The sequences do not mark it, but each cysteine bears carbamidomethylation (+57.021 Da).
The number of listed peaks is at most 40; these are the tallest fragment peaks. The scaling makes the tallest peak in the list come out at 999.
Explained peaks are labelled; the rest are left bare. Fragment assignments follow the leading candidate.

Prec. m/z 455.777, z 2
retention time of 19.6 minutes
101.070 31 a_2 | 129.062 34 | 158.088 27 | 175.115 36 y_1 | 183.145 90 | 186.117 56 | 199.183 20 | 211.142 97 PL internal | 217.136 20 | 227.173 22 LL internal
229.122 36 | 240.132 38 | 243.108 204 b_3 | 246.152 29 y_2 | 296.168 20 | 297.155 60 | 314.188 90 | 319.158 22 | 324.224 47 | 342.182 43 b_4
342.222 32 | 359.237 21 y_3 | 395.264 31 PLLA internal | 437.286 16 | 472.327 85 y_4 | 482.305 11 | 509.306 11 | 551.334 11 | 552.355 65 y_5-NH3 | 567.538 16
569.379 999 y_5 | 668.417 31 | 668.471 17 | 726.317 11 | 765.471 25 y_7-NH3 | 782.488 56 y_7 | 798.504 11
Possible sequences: {"GANVPLLAR": 0.99}
Precursor neutral mass: 909.539 Da

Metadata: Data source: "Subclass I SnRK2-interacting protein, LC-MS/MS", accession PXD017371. Organism: Arabidopsis thaliana. Sample conditions: material: seedlings, GFP immunoprecipitate; extract: anti-GFP co-immunoprecipitation. The peptides come from proteins digested with trypsin. These spectra were measured on TripleTOF 5600.